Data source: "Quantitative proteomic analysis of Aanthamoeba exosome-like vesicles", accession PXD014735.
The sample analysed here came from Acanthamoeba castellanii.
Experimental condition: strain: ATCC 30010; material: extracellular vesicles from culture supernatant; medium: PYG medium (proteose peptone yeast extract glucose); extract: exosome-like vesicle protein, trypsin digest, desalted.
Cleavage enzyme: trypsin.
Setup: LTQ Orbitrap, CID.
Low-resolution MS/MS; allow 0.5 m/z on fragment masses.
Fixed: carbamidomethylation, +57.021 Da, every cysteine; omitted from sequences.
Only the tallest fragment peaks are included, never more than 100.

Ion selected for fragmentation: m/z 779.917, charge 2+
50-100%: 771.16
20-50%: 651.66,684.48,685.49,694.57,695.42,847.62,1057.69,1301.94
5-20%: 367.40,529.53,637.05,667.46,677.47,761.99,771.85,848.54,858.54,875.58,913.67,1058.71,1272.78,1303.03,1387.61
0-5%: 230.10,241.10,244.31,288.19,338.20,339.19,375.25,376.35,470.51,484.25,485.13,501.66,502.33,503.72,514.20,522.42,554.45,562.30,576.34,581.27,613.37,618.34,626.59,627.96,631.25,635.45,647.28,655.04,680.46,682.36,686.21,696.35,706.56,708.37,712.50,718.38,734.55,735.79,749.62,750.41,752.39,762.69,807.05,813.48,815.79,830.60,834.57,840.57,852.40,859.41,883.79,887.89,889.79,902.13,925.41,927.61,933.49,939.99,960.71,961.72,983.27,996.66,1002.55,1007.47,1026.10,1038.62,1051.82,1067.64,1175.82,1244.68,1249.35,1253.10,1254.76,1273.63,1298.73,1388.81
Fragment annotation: 288.19 y2+ +LR, 684.48 y6+, 847.62 y7+ +Y, 960.71 y8+ +L, 1057.69 y9+ +P, 529.53 y9++, 1301.94 y11+ +PF, 651.66 y11++, 875.58 b7+, 667.46 y6-NH3+, 830.60 y7-NH3+, 694.57 b6-H2O+, 858.54 b7-NH3+, 771.16 parent-H2O++, 685.49 y6+ M+1, 848.54 y7+ M+1, 859.41 b7-NH3+ M+1, 961.72 y8+ M+1, 1058.71 y9+ M+1, 1303.03 y11+ M+1
Match: QEPFPLYPGELLR
Probability correct: 99%
PTMs: none
Calculated mass: 1557.8191 Da
Bond coverage: 6 of 12
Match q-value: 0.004
Precursor neutral mass: 1557.819 Da
Specificity: one end was not made by the enzyme
Residues the ladder does not order: Q1-E2, P3-F4, P8-L11, L12-R13